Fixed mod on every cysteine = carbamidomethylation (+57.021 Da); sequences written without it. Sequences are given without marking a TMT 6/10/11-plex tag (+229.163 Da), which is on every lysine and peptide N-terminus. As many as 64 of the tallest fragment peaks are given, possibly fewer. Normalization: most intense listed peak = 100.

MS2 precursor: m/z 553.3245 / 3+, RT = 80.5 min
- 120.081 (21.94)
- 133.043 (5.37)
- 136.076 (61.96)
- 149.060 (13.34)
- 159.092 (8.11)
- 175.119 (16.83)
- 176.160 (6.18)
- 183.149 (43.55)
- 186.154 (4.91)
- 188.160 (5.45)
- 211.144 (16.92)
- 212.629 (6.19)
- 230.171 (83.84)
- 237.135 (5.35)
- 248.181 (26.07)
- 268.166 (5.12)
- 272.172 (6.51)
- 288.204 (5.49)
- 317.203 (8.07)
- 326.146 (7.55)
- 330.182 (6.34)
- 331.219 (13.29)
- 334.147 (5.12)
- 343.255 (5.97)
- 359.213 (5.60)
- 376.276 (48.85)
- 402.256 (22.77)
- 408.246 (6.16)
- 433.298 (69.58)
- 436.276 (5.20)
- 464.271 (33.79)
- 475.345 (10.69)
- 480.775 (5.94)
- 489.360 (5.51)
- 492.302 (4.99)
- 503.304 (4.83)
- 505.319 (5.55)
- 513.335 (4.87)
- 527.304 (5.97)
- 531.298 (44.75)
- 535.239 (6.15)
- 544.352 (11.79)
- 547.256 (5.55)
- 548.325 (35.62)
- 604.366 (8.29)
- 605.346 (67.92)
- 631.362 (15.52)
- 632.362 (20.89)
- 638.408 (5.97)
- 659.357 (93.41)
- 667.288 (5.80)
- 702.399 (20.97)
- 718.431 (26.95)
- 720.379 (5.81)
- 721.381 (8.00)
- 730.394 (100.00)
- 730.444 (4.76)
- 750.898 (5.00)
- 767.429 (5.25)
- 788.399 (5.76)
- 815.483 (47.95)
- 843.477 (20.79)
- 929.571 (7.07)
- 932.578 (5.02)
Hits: {"TAEQALPLGN[+0.9840]GK": "99%"}
Modifications: deamidation on N10; Precursor error: +3.9 ppm; Bond coverage: 11 of 11; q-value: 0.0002; Protein match: Sodium- and chloride-dependent GABA transporter 3 (Slc6a11, P31650); Taxon: Mus musculus; Neutral mass: 1656.952 Da
Assigned peaks:
mz,ion
183.15,internal-LP-CO
211.14,internal-LP
230.17,intact tag
268.17,internal-PLG
331.22,b1
376.28,y1
402.26,b2
408.25,y6++
433.30,y2
503.30,a3
531.30,b3
548.33,y3
605.35,y4
631.36,a4
659.36,b4
702.40,a5
718.43,y5
730.39,b5
815.48,y6
843.48,b6

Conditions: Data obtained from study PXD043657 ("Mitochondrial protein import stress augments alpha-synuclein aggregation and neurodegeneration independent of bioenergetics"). The specimen is from Mus musculus. Experimental condition: material: spinal cord, Triton X-100 insoluble fraction; extract: 0.5% Triton X-100 insoluble fraction. The peptides result from digestion with trypsin. Instrument: Orbitrap Fusion Lumos.